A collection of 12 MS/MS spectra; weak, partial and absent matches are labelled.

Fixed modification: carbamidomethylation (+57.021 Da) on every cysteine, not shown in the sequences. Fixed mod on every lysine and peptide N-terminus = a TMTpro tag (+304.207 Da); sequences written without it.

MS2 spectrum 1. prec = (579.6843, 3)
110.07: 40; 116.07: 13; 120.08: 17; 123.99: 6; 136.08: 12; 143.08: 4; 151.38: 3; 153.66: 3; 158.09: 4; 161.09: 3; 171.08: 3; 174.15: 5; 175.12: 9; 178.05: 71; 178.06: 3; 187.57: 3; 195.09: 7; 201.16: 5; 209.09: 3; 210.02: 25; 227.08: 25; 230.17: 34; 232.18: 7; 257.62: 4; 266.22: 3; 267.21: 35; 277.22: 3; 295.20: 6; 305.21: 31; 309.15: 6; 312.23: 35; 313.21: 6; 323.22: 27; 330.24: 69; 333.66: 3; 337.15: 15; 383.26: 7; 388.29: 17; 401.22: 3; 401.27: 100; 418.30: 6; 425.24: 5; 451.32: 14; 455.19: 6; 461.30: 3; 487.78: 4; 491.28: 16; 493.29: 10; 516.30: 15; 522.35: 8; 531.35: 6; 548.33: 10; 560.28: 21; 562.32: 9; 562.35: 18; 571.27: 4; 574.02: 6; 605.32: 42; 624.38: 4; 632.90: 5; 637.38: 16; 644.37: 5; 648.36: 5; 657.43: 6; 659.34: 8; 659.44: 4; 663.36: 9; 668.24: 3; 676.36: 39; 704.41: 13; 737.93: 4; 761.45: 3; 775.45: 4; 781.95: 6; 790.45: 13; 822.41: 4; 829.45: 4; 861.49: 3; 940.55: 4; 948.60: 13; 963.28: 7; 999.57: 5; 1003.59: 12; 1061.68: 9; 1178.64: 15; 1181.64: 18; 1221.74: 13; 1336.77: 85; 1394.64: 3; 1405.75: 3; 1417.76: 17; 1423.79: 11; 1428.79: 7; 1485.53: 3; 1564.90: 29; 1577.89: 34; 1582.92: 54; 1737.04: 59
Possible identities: no peptide assigned

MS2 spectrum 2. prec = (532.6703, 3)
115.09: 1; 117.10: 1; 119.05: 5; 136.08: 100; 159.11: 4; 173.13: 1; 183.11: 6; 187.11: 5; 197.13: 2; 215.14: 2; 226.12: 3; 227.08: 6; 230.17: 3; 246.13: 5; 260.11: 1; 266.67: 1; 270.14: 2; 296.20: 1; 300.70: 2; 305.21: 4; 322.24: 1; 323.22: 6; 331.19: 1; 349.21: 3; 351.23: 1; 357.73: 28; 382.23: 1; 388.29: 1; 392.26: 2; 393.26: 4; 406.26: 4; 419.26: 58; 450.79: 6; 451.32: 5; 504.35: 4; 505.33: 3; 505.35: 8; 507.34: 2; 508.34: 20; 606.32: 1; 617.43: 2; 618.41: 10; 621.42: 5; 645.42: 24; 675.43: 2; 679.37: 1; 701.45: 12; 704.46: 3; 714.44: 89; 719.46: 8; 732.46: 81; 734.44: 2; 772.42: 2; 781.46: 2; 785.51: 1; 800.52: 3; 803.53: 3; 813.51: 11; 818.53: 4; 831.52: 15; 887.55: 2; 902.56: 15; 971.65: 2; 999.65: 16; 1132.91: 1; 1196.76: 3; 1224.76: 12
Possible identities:
#1 NIISVGASVK [65%]
Peak assignments: 159.11 SV-CO internal, 187.11 SV internal, 305.21 tag ion, 419.26 b1, 451.32 y1, 504.35 a2, 617.43 a3, 645.42 b3, 704.46 a4, 714.44 b4-H2O, 732.46 b4, 803.53 a5, 813.51 b5-H2O, 831.52 b5

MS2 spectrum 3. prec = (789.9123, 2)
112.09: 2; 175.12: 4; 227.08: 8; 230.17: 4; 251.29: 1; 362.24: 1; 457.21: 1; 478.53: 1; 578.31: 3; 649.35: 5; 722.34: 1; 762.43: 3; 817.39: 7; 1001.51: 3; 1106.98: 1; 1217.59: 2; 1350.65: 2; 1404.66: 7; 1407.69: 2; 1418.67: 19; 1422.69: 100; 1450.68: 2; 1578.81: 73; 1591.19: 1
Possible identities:
#1 GSEALGGGGGGAAGTR [90%]
Modified residues: only the fixed ones; Calculated mass: 1577.8082 Da; Cleavages seen: 5 of 15
Peak assignments: 112.09 R-NH3 immonium, 175.12 y1, 362.24 b1, 578.31 b3, 649.35 b4, 762.43 b5, 817.39 y11, 1001.51 y13, 1217.59 y15, 1578.81 parent

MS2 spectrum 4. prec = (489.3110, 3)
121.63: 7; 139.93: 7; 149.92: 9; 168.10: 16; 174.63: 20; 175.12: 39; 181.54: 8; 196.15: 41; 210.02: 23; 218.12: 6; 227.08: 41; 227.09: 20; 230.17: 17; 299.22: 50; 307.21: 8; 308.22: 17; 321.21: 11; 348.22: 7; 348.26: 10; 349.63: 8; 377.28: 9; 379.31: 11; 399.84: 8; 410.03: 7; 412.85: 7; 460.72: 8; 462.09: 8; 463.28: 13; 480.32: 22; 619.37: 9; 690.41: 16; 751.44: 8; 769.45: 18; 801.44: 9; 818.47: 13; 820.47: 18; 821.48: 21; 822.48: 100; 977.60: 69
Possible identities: no peptide assigned

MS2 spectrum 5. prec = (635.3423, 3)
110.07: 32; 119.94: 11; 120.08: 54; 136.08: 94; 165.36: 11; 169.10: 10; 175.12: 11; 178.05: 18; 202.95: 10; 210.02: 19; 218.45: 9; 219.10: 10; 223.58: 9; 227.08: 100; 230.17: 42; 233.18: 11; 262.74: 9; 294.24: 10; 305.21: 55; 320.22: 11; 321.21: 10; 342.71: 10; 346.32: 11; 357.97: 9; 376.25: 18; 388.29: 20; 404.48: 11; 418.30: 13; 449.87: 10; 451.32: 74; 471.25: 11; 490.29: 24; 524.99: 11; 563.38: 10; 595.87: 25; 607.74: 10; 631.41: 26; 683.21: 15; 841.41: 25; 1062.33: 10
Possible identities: none found

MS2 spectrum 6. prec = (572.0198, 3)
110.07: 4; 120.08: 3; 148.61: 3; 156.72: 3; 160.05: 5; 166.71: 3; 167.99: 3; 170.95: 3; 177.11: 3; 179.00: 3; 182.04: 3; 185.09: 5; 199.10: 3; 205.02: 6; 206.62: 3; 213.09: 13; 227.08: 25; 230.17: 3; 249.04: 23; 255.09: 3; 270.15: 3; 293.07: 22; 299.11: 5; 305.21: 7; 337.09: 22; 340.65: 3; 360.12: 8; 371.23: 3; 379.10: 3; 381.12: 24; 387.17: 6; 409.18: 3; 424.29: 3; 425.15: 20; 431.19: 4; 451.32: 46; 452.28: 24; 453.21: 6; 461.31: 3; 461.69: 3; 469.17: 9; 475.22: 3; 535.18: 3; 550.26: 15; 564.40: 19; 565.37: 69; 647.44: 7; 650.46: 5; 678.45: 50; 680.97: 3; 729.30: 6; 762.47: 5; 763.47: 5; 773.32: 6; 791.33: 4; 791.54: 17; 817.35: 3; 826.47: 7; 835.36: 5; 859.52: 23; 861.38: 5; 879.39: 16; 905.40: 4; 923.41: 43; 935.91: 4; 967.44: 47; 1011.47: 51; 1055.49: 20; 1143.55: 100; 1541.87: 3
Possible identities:
#1 FLILPDM[+15.9949]LK [90%]
Modified residues: oxidation on M7; Calculated mass: 1713.0396 Da; Cleavages seen: 7 of 8
Peak assignments: 120.08 F immonium, 305.21 tag ion, 360.12 PDM[+15.9949] internal, 424.29 a1, 451.32 y1, 452.28 b1, 564.40 y2, 565.37 b2, 647.44 y3-CH4SO, 650.46 a3, 678.45 b3, 762.47 y4-CH4SO, 791.54 b4, 826.47 y4, 859.52 y5-CH4SO

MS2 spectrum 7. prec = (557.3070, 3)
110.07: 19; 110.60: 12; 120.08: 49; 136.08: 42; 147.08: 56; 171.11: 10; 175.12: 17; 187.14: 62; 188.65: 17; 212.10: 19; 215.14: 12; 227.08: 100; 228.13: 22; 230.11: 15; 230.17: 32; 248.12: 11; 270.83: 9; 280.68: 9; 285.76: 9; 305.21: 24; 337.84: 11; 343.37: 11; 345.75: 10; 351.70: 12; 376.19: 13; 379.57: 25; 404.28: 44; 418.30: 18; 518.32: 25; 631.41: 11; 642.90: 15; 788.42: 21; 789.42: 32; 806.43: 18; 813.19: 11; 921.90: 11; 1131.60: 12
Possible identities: no confident match

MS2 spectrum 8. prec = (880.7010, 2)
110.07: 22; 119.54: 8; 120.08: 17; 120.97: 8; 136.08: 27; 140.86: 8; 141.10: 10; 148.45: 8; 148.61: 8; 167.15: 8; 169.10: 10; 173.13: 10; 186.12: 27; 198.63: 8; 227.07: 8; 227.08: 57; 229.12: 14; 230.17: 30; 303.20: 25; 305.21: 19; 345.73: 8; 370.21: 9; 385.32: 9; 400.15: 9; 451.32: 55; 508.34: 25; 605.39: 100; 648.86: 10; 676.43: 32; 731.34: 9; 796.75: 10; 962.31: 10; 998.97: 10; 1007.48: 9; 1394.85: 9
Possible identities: not identified

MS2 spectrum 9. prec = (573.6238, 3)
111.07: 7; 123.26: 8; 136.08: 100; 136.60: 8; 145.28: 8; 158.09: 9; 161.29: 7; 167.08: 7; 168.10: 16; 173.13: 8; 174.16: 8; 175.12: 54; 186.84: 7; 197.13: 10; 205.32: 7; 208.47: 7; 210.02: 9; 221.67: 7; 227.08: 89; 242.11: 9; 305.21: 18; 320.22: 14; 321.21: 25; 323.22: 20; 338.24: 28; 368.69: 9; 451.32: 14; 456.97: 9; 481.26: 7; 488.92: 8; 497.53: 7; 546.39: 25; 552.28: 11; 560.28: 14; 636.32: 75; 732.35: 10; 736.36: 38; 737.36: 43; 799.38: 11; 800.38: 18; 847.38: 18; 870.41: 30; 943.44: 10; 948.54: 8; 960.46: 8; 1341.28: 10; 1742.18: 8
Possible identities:
#1 SEDYALPSYVDR [85%]
Modified residues: only the fixed ones; Calculated mass: 1717.8484 Da; Cleavages seen: 6 of 11
Peak assignments: 136.08 Y immonium, 158.09 y1-NH3, 175.12 y1, 305.21 tag ion, 368.69 y6^2, 552.28 y4, 636.32 b3, 736.36 y6, 799.38 b4, 870.41 b5

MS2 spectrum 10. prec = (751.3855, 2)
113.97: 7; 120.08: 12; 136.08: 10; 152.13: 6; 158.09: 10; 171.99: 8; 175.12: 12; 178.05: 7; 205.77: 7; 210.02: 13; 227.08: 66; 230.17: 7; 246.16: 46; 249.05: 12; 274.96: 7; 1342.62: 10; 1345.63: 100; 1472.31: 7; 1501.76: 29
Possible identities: unassigned

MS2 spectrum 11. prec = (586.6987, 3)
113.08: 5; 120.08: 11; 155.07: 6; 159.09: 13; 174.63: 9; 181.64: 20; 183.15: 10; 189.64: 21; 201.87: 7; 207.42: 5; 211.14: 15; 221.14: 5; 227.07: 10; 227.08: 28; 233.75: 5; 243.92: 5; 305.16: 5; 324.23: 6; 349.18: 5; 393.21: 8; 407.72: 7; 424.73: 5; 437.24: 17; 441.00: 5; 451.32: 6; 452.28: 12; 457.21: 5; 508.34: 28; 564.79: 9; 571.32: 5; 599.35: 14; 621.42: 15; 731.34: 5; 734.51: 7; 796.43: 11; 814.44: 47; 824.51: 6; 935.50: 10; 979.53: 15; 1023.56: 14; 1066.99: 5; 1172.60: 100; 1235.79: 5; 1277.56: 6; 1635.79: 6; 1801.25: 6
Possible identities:
#1 M[+15.9949]AFLLQLLGK [80%]
Peak assignments: 120.08 F immonium, 451.32 y1, 508.34 y2, 621.42 y3, 734.51 y4

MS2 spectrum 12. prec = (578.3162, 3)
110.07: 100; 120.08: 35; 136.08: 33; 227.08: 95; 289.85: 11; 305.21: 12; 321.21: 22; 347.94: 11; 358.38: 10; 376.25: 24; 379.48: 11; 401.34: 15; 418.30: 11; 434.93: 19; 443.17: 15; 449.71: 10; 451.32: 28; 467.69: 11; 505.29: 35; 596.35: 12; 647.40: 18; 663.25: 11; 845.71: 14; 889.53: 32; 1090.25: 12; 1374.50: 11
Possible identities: no reliable match

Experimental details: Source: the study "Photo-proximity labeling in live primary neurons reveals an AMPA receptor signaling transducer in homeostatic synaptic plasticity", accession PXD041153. Origin (species): Rattus norvegicus. Photo-proximity labeling with antibody-conjugated flavin photocatalysts was used in live primary rat neurons to biotinylate and recover proteins near the GluA1 subunit of AMPA receptors. Enriched proteins were quantified by TMT multiplexed proteomics to find interactors, leading to a calcium sensor involved in homeostatic plasticity. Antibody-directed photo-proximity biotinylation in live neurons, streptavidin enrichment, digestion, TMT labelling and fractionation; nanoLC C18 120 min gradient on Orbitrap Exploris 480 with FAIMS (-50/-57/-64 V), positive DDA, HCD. Digestion of the proteins employed trypsin. Acquisition instrument: Orbitrap Exploris 480. Peaks come from MaxQuant's processed lists, in which most multiply charged fragments are given as 1+.